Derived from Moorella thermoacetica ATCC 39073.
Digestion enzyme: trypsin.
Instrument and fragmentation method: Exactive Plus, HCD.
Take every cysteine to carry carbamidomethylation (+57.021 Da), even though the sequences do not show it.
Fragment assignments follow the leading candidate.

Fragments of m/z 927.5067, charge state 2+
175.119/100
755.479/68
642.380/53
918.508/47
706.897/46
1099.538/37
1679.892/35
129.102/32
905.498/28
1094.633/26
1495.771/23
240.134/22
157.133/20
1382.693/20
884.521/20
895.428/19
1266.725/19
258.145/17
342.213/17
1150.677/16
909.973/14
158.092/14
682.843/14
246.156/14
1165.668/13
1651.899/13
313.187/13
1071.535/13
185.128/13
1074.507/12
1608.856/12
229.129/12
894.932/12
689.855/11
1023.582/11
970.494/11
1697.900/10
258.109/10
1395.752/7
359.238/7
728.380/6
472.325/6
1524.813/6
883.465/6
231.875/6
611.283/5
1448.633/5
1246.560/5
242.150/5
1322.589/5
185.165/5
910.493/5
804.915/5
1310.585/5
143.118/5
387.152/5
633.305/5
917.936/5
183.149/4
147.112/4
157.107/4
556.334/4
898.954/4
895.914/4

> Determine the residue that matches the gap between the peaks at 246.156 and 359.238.
The difference is 113.082, which corresponds to leucine or isoleucine (L/I), residue mass 113.084.

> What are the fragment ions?
175.119 -> y1, 246.156 -> y2, 359.238 -> y3, 472.325 -> y4, 755.479 -> y7, 884.521 -> y8, 556.334 -> y10++, 642.380 -> y12++, 706.897 -> y13++, 185.128 -> b2, 313.187 -> b3, 970.494 -> b9, 1099.538 -> b10, 1382.693 -> b13, 1495.771 -> b14, 1608.856 -> b15, 1679.892 -> b16, 157.107 -> y1-H2O, 158.092 -> y1-NH3, 229.129 -> y2-NH3, 342.213 -> y3-NH3, 1023.582 -> y9-NH3, 1094.633 -> y10-NH3, 1165.668 -> y11-NH3, 1266.725 -> y12-NH3, 1395.752 -> y13-NH3, 1524.813 -> y14-NH3, 883.465 -> y16-NH3++, 633.305 -> b12-H2O++, 682.843 -> b13-H2O++, 157.133 -> a2, 1651.899 -> a16, 918.508 -> prec-H2O++, 242.150 -> internal IQ, 258.109 -> internal QE, 387.152 -> internal QEE

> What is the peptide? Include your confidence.
AIQEETAAREPSVIIAR [0.99]